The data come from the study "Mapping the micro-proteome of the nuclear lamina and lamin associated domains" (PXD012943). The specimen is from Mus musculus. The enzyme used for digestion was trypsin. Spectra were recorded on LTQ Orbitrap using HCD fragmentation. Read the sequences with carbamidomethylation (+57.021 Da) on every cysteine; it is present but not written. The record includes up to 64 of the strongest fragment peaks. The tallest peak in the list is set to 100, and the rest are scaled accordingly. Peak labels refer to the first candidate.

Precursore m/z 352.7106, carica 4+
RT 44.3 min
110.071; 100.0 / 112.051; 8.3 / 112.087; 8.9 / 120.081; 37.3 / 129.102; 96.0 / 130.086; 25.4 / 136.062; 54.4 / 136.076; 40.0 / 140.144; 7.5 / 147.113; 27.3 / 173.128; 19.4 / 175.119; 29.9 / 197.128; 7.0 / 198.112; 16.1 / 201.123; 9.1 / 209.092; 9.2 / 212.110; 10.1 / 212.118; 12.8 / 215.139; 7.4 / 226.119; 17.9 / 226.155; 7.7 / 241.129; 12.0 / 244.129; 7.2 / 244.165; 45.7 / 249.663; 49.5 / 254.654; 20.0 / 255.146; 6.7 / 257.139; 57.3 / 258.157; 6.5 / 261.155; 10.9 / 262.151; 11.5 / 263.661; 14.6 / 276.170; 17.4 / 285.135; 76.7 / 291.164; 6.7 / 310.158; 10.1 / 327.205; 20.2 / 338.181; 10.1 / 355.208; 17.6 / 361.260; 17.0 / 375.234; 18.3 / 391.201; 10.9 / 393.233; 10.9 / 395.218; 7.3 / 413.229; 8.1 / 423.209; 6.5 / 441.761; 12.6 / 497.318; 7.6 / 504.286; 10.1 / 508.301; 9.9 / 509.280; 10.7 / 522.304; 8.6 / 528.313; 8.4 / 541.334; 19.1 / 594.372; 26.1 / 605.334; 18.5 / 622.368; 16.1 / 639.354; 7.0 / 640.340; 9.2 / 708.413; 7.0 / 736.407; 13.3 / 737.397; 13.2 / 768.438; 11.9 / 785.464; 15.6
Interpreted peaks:
| m/z | ion |
|---|---|
| 147.11 | y1 +K |
| 261.16 | y2 +N |
| 528.31 | y5 +PGL |
| 785.46 | y7 +TR |
| 393.23 | y7++ |
| 441.76 | y8++ +P |
| 375.23 | y10+++ +KL |
| 285.14 | b2 +HF |
| 413.23 | b3 +K |
| 263.66 | b4++ +L |
| 129.10 | y1-H2O |
| 130.09 | y1-NH3 |
| 244.13 | y2-NH3 |
| 768.44 | y7-NH3 |
| 395.22 | b3-H2O |
| 198.11 | b3-H2O++ |
| 508.30 | b4-H2O |
| 254.65 | b4-H2O++ |
| 255.15 | b4-NH3++ |
| 257.14 | a2 |
| 258.16 | int(TR) |
| 276.17 | int(FK) |
| 355.21 | int(PTR) |
| 509.28 | int(PTRPG) |
| 622.37 | int(PTRPGL) |
| 110.07 | imm H |
| 112.09 | imm R-NH3 |
| 120.08 | imm F |
Top candidate: HFKLPTRPGLNK (99%)
Modified residues: none
Matched intensity: 54%
Cleavages seen: 7 of 11
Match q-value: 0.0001
Neutral mass: 1406.813 Da